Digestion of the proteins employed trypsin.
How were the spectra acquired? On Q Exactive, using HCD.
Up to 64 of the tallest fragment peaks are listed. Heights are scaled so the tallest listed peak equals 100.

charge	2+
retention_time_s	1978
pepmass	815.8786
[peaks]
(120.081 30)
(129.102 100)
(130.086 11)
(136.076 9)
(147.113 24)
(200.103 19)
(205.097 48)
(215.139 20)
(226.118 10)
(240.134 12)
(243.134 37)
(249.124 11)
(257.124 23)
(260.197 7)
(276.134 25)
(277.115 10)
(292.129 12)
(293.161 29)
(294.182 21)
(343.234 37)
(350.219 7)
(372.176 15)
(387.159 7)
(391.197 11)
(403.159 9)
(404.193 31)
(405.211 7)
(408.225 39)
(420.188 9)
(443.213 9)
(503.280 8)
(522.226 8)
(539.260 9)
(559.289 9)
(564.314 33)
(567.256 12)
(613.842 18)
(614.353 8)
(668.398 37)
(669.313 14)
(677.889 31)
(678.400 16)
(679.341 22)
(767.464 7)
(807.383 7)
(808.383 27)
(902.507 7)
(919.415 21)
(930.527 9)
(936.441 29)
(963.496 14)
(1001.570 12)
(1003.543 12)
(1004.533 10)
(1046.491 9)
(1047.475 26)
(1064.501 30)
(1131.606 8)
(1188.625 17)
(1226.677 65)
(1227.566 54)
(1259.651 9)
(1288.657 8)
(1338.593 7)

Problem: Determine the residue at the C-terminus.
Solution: Lysine [K].

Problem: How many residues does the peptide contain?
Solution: 14 amino acid residues.

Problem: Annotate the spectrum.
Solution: 120.081 -> F immonium, 129.102 -> y1-H2O, 130.086 -> y1-NH3, 136.076 -> Y immonium, 147.113 -> y1, 200.103 -> AQ internal, 205.097 -> b2, 257.124 -> QQ internal, 276.134 -> b3, 292.129 -> QY internal, 294.182 -> y2, 391.197 -> y3-NH3, 404.193 -> b4, 408.225 -> y3, 420.188 -> QYQ internal, 539.260 -> a5, 564.314 -> y5, 567.256 -> b5, 669.313 -> y11-H2O^2, 679.341 -> y6, 808.383 -> y7, 919.415 -> y8-NH3, 936.441 -> y8, 1046.491 -> y9-H2O, 1047.475 -> y9-NH3, 1064.501 -> y9, 1227.566 -> y10, 1338.593 -> y11-NH3

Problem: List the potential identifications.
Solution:
1. FGAQYQQEDGVNFK: confident